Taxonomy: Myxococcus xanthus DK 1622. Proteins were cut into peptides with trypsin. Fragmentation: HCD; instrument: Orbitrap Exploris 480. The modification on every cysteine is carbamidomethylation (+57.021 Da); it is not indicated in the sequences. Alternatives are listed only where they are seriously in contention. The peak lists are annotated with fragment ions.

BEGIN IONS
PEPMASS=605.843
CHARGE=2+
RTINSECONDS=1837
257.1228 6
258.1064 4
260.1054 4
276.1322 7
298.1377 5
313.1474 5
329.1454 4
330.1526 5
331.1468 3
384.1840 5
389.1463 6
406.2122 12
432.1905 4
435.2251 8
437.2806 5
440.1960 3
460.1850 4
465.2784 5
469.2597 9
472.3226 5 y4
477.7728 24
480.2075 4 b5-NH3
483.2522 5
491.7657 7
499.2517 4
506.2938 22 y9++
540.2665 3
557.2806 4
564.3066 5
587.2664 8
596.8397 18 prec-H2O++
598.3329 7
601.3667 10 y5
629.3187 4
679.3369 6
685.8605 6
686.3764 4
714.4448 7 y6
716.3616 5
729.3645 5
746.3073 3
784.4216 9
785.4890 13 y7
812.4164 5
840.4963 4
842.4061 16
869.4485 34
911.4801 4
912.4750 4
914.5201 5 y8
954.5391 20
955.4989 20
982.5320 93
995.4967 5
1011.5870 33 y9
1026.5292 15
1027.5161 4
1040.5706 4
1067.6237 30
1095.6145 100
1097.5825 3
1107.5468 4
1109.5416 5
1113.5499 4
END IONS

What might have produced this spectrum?
QAPEALEAILR
Assignment confidence: confident, 99%
Other candidates: -

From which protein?
Dihydrofolate synthase/folylpolyglutamate synthase (folC, Q1D8V1), residues 175 to 185.

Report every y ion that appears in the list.
y4, y5, y6, y7, y8 and y9.

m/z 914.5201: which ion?
You are looking at y8 at m/z 914.5201, which corresponds to the last 8 residues (EALEAILR), charge 1+.

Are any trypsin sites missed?
None.